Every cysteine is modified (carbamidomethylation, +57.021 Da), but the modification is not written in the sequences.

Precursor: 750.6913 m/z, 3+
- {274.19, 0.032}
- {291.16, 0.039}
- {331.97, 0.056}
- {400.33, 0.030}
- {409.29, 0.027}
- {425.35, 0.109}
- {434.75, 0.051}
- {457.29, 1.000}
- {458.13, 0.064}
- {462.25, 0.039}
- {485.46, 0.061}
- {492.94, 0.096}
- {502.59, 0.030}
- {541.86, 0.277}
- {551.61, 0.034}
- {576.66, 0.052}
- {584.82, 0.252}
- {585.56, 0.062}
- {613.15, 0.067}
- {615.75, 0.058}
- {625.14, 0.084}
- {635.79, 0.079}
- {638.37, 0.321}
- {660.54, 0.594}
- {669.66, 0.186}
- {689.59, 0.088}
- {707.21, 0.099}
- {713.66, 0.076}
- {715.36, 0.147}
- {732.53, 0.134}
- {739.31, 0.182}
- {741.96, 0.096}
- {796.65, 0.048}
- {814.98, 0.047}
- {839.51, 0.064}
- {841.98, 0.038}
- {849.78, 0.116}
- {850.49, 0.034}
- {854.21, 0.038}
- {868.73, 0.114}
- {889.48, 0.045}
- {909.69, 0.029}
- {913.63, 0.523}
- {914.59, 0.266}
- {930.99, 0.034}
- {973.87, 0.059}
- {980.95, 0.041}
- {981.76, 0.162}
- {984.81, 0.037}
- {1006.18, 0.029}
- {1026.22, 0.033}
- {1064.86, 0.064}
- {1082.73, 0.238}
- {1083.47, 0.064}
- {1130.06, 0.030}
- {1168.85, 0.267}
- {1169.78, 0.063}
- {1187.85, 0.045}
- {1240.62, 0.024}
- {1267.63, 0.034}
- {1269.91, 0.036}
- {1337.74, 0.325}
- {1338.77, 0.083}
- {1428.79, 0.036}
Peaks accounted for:
mz,ion
331.97,y5(2+)
913.63,y8
457.29,y8(2+)
984.81,y9
492.94,y9(2+)
1168.85,y11
584.82,y11(2+)
1269.91,y12
635.79,y12(2+)
868.73,b9
1082.73,b11
541.86,b11(2+)
1337.74,b14
669.66,b14(2+)
850.49,b9-18
625.14,b13-18(2+)
660.54,b14-18(2+)
981.76,b10 or b20(2+)
914.59,y8 isotope
1169.78,y11 isotope
1338.77,b14 isotope
Candidate: [Acetyl]-AHASPFSGALTPSAPPGPEM[Oxidation]NR (20%); alternatively [Acetyl]-AHASPFSGALTPSAPP[Oxidation]GPEMNR (10%); alternatively another sequence or form (70%)
The doubt is over which residue is modified.

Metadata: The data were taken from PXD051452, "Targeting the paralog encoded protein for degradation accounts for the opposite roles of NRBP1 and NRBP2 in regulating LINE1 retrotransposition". Sample: Homo sapiens. Conditions of this sample: strain: MCF-7; material: cells; extract: immunoprecipitate, in-gel trypsin digest. Enzyme used for proteolysis: trypsin. Fragment tolerance: 0.5 m/z.